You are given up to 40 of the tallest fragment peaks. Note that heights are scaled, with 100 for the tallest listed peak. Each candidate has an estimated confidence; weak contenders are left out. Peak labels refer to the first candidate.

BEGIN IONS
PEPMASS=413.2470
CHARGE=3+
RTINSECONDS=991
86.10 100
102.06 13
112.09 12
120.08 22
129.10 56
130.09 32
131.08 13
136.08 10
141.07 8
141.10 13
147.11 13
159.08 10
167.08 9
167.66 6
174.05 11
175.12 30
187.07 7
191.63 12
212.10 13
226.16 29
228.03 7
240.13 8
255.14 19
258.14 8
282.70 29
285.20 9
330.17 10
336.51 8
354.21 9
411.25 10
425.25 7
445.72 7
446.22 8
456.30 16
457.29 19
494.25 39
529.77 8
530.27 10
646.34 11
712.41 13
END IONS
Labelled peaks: 147.11 y(1)+ +K, 646.34 y(6)+, 285.20 b(2)+ +RK, 191.63 b(3)++ +P, 354.21 b(6)++ +PLD, 425.25 b(8)++ +AA, 129.10 y(1)-H2O+, 130.09 y(1)-NH3+, 258.14 y(2)-H2O+, 86.10 L/I immonium, 102.06 E immonium, 112.09 R-NH3 immonium
Candidate: RKPPLDAALEK
Est. probability: 0.99
Formula: C55H96N16O16
Theoretical neutral mass: 1236.7190 Da
Error: +0.1 ppm
Intensity explained: 42%
Cleavages seen: 6 of 10
Species: Caulobacter vibrioides

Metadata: Sample species: Caulobacter vibrioides. Conditions of this sample: strain: NA1000 derivative; material: cells; extract: anti-FLAG co-immunoprecipitation after formaldehyde crosslinking. Proteolysis was carried out with trypsin. The peptide ions were fragmented by HCD; the mass spectrometer was Q Exactive Plus.